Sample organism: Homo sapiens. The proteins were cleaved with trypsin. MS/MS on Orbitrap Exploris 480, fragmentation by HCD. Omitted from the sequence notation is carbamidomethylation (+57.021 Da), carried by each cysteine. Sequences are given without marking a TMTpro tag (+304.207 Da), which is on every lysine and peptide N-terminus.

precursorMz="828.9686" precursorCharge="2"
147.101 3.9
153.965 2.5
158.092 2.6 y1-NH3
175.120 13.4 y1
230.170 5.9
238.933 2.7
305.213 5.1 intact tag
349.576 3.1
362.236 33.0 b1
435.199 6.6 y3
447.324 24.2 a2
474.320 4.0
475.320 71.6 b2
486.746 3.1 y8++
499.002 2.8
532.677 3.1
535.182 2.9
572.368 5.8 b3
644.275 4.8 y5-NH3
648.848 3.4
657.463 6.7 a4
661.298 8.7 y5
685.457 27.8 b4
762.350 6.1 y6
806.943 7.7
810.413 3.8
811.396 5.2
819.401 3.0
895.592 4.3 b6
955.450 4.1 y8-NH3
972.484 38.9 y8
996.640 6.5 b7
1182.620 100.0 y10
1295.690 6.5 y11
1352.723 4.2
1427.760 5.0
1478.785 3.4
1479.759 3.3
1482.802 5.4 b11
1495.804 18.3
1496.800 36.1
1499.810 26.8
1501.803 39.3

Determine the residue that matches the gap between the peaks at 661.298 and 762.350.
A gap of 101.052 fits threonine (T), residue mass 101.048.

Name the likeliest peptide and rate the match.
* GIPIPITPEMER	confident, 99%

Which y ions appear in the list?
y1, y3, y5, y6, y8, y10 and y11.

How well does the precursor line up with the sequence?
With a calculated m/z of 828.9693, the error comes to -0.9 ppm.

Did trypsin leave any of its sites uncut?
None were missed.

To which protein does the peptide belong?
Nebulin (NEB, P20929), residues 8017 to 8028.